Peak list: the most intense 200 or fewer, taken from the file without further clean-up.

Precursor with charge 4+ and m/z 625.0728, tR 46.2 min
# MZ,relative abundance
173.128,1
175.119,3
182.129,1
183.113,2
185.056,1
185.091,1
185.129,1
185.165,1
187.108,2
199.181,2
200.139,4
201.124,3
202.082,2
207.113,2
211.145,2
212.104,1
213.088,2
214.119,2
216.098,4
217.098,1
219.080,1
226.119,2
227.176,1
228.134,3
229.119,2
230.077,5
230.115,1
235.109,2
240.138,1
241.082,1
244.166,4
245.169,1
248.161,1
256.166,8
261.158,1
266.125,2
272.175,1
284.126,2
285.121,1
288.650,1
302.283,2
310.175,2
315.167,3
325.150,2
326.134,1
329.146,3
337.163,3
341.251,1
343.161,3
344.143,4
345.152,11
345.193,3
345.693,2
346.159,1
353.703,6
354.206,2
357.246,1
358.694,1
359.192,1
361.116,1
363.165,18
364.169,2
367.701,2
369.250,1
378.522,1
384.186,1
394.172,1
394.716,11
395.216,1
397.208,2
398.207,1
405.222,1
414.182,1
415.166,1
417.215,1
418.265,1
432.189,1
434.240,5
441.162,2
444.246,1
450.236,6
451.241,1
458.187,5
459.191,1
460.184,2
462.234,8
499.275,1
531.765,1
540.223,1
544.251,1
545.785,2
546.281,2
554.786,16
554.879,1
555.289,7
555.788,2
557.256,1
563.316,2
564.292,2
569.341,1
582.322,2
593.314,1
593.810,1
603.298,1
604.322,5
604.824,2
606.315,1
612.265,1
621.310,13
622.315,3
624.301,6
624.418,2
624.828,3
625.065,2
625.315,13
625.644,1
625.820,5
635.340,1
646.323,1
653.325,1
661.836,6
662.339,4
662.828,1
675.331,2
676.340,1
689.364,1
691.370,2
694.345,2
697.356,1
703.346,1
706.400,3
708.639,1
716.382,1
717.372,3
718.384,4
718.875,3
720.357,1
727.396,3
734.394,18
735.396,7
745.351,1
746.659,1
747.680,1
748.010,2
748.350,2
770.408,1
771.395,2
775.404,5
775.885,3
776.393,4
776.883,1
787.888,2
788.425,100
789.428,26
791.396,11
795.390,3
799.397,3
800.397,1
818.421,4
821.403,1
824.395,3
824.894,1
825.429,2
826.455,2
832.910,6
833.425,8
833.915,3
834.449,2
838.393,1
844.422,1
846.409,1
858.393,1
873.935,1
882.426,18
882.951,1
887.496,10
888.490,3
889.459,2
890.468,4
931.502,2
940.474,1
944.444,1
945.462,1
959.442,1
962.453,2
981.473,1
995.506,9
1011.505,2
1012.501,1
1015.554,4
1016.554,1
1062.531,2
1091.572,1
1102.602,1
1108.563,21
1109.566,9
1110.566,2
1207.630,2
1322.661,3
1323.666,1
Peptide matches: {"GAHAINGLVNDIDVPADKDSGKYK": "99%"}
Modified residues: none; Precursor error: +0.5 ppm; Intensity explained: 29%; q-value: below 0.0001; From protein: Geranylgeranyl diphosphate reductase, chloroplastic (GGR, D7FRX5); Protein positions: 160-183; Protein's organism: Ectocarpus siliculosus
Fragment assignments: 310.175 [y2 +YK], 582.322 [y5 +SGK], 697.356 [y6 +D], 940.474 [y8 +DK], 1011.505 [y9 +A], 1108.563 [y10 +P], 554.786 [y10^2], 1207.630 [y11 +V], 604.322 [y11^2], 1322.661 [y12 +D], 661.836 [y12^2], 775.885 [y14^2 +DI], 832.910 [y15^2 +N], 266.125 [b3 +GAH], 337.163 [b4 +A], 564.292 [b6 +IN], 621.310 [b7 +G], 734.394 [b8 +L], 367.701 [b8^2], 1062.531 [b11 +VND], 531.765 [b11^2], 545.785 [y10-H2O^2], 653.325 [y12-NH3^2], 824.395 [y15-NH3^2], 873.935 [y16-NH3^2], 603.298 [b7-H2O], 716.382 [b8-H2O], 717.372 [b8-NH3], 358.694 [b8-H2O^2], 359.192 [b8-NH3^2], 770.408 [b16-H2O^2], 593.314 [a7], 706.400 [a8], 284.126 [PAD internal], 315.167 [ADK internal], 329.146 [VND internal], 343.161 [NDI internal], 344.143 [DID internal], 458.187 [NDID internal], 459.191 [NDID internal+i], 555.289 [y10^2+i], 555.788 [y10^2+2i], 604.824 [y11^2+i], 622.315 [b7+i], 662.339 [y12^2+i], 735.396 [b8+i], 776.393 [y14^2+i], 824.894 [y15-NH3^2+i], 1012.501 [y9+i], 1109.566 [y10+i], 1110.566 [y10+2i], 1323.666 [y12+i]

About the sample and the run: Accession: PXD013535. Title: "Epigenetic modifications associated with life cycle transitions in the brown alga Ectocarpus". The material is from Ectocarpus siliculosus. Recorded for this sample: strain: Ec32; material: histones from isolated nuclei; extract: acid-extracted histones, SDS-PAGE gel band, protease digest. Protease for the digest: trypsin. Instrument and fragmentation method: Q Exactive HF-X, HCD.